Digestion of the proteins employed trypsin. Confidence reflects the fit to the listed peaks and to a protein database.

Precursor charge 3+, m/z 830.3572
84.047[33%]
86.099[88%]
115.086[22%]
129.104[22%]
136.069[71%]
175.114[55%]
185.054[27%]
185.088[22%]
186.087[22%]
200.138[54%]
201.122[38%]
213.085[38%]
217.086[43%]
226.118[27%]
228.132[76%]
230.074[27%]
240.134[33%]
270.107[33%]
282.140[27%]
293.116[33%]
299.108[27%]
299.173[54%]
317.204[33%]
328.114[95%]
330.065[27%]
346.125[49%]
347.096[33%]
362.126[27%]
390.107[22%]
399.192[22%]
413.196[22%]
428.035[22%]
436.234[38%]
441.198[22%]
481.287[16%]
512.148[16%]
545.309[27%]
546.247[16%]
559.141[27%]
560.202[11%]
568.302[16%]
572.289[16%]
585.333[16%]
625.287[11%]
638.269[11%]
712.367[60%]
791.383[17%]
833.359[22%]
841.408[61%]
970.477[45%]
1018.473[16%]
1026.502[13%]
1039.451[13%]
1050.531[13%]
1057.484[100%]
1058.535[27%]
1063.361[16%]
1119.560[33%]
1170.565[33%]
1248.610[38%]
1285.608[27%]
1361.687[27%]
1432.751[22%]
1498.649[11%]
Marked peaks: 175.114 [y1 +R], 712.367 [y6], 841.408 [y7 +E], 970.477 [y8 +E], 1057.484 [y9 +S], 1170.565 [y10 +I], 1285.608 [y11 +D], 230.074 [b2 +DN], 390.107 [b3 +C[Carbamidomethyl]], 1039.451 [y9-H2O], 559.141 [b5-NH3], 362.126 [a3], 328.114 [int(PDD)], 346.125 [int(NC[Carbamidomethyl]A)], 441.198 [int(PDDI)], 84.047 [imm. E-H2O], 86.099 [imm. L/I]
Top candidate: DNC[Carbamidomethyl]ADMALTPDDISEEYISSSR
Match confidence: 90%
Modifications: carbamidomethylation on C3
Intensity explained: 38%
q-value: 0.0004
Stretches of unproven order: D1-N2, A4-D11, Y17-S21